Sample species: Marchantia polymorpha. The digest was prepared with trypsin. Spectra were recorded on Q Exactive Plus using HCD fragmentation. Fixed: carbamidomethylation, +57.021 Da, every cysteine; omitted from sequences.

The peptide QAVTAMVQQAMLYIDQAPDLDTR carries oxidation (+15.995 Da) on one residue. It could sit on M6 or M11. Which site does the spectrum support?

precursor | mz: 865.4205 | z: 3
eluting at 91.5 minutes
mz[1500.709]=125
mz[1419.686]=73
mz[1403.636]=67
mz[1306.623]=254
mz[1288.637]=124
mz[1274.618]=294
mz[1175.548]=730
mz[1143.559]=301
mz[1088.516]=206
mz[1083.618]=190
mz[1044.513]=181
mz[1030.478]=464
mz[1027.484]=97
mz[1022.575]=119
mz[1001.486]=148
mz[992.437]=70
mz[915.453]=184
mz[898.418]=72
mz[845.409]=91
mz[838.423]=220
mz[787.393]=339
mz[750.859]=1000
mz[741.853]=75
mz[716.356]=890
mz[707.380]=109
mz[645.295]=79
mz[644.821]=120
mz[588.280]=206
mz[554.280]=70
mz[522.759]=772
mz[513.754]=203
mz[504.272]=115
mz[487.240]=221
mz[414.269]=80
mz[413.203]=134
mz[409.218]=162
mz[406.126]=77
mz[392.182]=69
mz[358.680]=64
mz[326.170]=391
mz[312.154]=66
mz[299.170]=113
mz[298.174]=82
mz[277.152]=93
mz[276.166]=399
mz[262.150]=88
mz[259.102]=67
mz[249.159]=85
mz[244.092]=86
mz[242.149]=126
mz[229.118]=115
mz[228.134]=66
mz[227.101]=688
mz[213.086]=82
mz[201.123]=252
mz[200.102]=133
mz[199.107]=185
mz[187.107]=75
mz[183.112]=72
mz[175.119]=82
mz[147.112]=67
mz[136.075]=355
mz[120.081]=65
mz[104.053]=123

The site of modification is M6; the peptide is QAVTAM(ox)VQQAMLYIDQAPDLDTR. Putting the modification on M6 matches b8 at 845.409 and b10 at 1044.513; putting it on M11 does not.

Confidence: 99%
Identified fragments:
- 716.36: y6
- 1175.55: b11
- 1030.48: y9
- 276.17: y2
- 136.08: immonium Y
- 787.39: y7
- 1143.56: y10
- 1306.62: y11
- 201.12: internal VT
- 915.45: y8
- 1044.51: b10
- 200.10: b2
- 1288.64: b12
- 104.05: immonium M
- 504.27: y4
- 299.17: b3
- 1027.48: b10-17
- 277.15: internal LY
- 845.41: b8
- 244.09: internal DQ
- 249.16: internal LY-28
- 213.09: internal PD
- 175.12: y1
- 645.30: y11-17^2+
- 898.42: y8-17
- 183.11: internal VT-18
- 392.18: internal YID
- 228.13: internal VQ
- 358.68: y6^2+
Another precursor seems to contribute: EVPEVSSYMNALFSR (2+, m/z 864.92): b2 229.12, y2 262.15, b3 326.17, y3 409.22, b5 554.28, y6 707.38, y7 838.42, y8 1001.49, y9 1088.52, y11 1274.62, y13 1500.71